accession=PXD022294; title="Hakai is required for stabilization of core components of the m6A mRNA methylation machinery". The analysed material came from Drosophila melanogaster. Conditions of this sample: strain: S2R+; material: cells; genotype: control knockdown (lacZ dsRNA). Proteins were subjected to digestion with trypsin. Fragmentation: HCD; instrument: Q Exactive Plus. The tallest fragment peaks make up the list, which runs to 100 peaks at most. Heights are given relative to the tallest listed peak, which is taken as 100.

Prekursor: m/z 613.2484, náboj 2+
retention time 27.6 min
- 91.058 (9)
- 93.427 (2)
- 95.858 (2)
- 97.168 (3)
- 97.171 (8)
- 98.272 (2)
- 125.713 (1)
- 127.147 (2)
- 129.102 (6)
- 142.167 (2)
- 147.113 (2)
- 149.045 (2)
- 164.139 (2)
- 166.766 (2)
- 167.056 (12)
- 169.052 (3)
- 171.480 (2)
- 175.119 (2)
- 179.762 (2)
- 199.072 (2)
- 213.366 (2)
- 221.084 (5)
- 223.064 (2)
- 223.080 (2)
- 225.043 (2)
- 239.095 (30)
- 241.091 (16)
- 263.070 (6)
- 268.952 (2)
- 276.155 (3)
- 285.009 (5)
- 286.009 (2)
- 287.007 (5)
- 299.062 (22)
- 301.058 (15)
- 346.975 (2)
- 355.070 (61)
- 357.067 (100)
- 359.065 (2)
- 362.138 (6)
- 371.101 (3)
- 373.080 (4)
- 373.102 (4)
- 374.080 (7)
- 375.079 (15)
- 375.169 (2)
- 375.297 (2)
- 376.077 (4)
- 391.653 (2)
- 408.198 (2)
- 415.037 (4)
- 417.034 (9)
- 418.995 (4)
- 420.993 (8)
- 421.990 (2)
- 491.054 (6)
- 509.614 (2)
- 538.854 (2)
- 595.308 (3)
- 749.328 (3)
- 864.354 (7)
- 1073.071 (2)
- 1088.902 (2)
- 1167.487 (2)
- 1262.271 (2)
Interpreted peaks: 129.102 y1-H2O | 147.113 y1 | 199.072 b2-CH4SO | 263.070 b2 | 276.155 y2 | 362.138 b3 | 375.169 y7²⁺ | 749.328 y7 | 864.354 y8
Proposed peptides:
#1 M[+15.9949]DVDSEAADEK: 90%
Modifications: oxidation on M1 | Calculated mass: 1224.4816 Da | Mass error: +0.5 ppm | Bond coverage: 5 of 10 | Protein match: Centrosome-associated zinc finger protein Cp190 (Cp190, Q24478) | Position in protein: 884-894 | Precursor neutral mass: 1224.482 Da | Order taken from the database: M1-D2, S5-D9